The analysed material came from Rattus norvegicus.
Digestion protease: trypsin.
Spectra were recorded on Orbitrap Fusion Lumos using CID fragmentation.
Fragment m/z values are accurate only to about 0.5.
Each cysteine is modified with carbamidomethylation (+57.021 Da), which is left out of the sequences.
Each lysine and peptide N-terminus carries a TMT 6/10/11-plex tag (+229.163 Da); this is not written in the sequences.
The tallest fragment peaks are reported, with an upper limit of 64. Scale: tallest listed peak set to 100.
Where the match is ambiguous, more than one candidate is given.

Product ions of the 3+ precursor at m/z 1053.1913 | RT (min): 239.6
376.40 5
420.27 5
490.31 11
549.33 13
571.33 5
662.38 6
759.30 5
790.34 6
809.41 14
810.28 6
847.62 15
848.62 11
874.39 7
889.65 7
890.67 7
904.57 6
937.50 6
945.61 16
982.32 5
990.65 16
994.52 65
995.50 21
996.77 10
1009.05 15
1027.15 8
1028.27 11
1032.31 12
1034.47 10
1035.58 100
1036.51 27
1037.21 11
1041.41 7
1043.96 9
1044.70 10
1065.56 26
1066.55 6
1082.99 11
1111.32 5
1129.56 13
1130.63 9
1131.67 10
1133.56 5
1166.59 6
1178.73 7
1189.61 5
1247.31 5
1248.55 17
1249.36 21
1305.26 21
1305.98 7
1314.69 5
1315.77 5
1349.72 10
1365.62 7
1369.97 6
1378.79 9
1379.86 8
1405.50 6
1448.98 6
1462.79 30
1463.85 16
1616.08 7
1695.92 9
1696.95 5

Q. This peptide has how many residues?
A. The peptide has 28 residues.

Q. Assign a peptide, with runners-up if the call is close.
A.
1. GQGVYLGMPGCLPAYDALAGQFIEASSR, very high

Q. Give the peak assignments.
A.
- y(4), 420.27
- y(5), 549.33
- y(6), 662.38
- y(7), 809.41
- y(8), 937.50
- y(9), 994.52
- y(10), 1065.56
- y(11), 1178.73
- y(16), 1695.92
- b(4), 571.33
- b(6), 847.62
- b(7), 904.57
- b(8), 1035.58
- b(10), 1189.61
- b(11), 1349.72
- b(12), 1462.79
- b(17)++, 990.65
- b(19)++, 1082.99
- b(20)++, 1111.32
- b(22)++, 1248.55
- b(23)++, 1305.26
- b(24)++, 1369.97
- b(25)++, 1405.50
- b(26)++, 1448.98
- y(7) isotope, 810.28
- y(9) isotope, 995.50
- b(8) isotope, 1036.51
- y(10) isotope, 1066.55
- b(12) isotope, 1463.85
- y(16) isotope, 1696.95